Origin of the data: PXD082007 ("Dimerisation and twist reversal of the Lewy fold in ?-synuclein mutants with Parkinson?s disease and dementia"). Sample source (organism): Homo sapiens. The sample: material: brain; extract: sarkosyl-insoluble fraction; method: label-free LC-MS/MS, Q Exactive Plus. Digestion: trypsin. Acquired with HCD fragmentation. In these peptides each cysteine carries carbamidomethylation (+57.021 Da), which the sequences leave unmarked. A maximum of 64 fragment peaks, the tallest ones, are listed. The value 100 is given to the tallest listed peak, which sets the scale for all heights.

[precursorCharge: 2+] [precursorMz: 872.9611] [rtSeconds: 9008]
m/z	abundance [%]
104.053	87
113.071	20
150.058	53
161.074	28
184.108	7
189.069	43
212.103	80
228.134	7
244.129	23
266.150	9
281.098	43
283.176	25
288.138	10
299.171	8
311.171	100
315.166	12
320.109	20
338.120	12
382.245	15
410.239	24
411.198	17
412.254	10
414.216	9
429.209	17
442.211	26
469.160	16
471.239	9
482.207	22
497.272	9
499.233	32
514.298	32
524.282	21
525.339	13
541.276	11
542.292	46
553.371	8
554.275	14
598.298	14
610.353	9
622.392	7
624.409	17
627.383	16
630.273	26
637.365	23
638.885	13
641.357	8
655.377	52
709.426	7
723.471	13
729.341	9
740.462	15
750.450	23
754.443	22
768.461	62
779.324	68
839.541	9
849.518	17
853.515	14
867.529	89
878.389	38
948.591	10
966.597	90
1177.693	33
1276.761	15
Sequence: SGVAGGILLVVPNVMGMM
Assignment confidence: 99%
Could also be: n/a
Modified residues: none
Precursor error: -0.5 ppm
Backbone bonds with an ion: 13 of 17
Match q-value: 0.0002
Peptide ends: one end was not made by the enzyme
Ions assigned: 104.053 = imm(M), 150.058 = y1, 161.074 = int(MG-CO), 184.108 = int(PN-CO), 189.069 = int(MG), 212.103 = int(PN), 228.134 = int(GVA), 244.129 = b3, 281.098 = y2, 288.138 = int(VMG), 299.171 = int(AGGI), 311.171 = int(VPN), 315.166 = b4, 320.109 = y3-H2O, 338.120 = y3, 410.239 = int(VVPN), 411.198 = b6-H2O, 429.209 = b6, 442.211 = int(PNVM), 469.160 = y4, 499.233 = int(PNVMG), 514.298 = a7, 524.282 = b7-H2O, 542.292 = b7, 627.383 = a8, 630.273 = int(PNVMGM), 637.365 = b8-H2O, 655.377 = b8, 740.462 = a9, 750.450 = b9-H2O, 768.461 = b9, 779.324 = y7, 849.518 = b10-H2O, 867.529 = b10, 878.389 = y8, 948.591 = b11-H2O, 966.597 = b11, 1177.693 = b13, 1276.761 = b14